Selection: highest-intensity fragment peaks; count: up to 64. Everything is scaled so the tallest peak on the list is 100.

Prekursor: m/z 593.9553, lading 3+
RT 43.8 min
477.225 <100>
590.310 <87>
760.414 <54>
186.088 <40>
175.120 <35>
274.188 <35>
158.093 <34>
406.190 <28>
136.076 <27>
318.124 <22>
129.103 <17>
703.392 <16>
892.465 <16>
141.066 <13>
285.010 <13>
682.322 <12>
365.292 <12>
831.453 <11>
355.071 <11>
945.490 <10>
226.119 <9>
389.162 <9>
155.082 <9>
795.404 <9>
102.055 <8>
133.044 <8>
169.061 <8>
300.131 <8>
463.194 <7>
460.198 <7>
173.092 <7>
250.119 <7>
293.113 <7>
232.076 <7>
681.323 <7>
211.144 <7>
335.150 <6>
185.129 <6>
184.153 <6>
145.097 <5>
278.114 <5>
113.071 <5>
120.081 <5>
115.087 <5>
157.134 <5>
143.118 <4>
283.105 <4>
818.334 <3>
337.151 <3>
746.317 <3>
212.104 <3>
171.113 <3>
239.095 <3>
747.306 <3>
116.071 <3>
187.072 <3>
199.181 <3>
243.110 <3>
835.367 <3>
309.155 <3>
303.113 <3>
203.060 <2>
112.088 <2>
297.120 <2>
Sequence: NANYEATANAGLIAAC(+57.02)R (0.99)
Modified residues: carbamidomethylation on C16 | Elemental formula: C73H118N24O26S | Matched intensity: 75% | Backbone bonds with an ion: 12 of 16 | Measured neutral mass: 1778.844 Da | Stretches of unproven order: N1-A2, E5-A8
Ions assigned:
102.055,immonium E
112.088,immonium R-NH3
133.044,immonium C(cam)
136.076,immonium Y
143.118,internal GL-CO
145.097,internal AT-CO
155.082,internal AT-H2O
157.134,internal IA-CO
158.093,a2
169.061,b2-NH3
171.113,internal GL
173.092,internal AT
175.120,y1
185.129,internal IA
186.088,b2
232.076,internal AC(+57.02)
243.110,internal NAG
250.119,internal NY-CO
278.114,internal NY
283.105,b3-NH3
293.113,internal YE
300.131,b3
303.113,internal AAC(+57.02)
318.124,y2-NH3
335.150,y2
389.162,y3-NH3
406.190,y3
460.198,y4-NH3
463.194,b4
477.225,y4
590.310,y5
703.392,y6
746.317,b7-H2O
747.306,b7-NH3
760.414,y7
818.334,b8-NH3
831.453,y8
835.367,b8
945.490,y9

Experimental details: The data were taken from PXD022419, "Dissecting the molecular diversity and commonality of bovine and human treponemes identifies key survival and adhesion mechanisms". Experimental condition: material: cell pellet. Digestion: trypsin. Data were collected on Q Exactive.